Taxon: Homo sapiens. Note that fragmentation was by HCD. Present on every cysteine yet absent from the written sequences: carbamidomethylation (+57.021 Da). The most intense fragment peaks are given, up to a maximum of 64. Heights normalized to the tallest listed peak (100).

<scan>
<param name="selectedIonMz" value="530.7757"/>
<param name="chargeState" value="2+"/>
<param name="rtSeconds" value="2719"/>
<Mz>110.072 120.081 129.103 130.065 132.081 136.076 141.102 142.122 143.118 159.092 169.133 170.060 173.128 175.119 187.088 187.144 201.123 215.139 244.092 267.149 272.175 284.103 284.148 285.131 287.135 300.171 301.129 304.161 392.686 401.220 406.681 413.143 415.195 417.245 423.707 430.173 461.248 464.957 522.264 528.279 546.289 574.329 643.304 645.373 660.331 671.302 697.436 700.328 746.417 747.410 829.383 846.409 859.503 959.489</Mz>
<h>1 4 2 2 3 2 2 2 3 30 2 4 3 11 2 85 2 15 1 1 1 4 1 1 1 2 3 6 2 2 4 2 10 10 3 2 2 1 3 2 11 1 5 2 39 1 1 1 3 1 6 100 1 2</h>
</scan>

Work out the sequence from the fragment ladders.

With a charge of 2+, the precursor at m/z 530.7757 amounts to 1059.537 Da as a neutral molecule.

For the y series, read from the C-terminus and start from water plus a proton (19.018):
y1 175.119: +156.101 = R
y2 304.161: +129.042 = E
y3 417.245: +113.084 = L/I
y4 546.289: +129.044 = E
y5 660.331: +114.042 = N
y6 846.409: +186.078 = W
y7 959.489: +113.080 = L/I
MH+ minus the last y ion: 101.06 = T

Starting from a proton (1.007), the b series reads from the N-terminus:
b2 215.139: +214.132 = maybe L/I + T; order not shown
b3 401.220: +186.081 = W

The matching peptide is TLWNEIER; 1059.535 Da is its calculated mass. The steps do not tell L from I, so the letters chosen there are not shown by the ladders.

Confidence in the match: 99%
Peak labels:
- imm W, 159.092
- y1, 175.119
- a2, 187.144
- b2, 215.139
- NE internal, 244.092
- LW-CO internal, 272.175
- y2-NH3, 287.135
- LW internal, 300.171
- WN internal, 301.129
- y2, 304.161
- b3, 401.220
- y6-NH3++, 415.195
- y3, 417.245
- y6++, 423.707
- WNE internal, 430.173
- prec-NH3++, 522.264
- y4-H2O, 528.279
- y4, 546.289
- y5-NH3, 643.304
- y5, 660.331
- y6-NH3, 829.383
- y6, 846.409
- y7, 959.489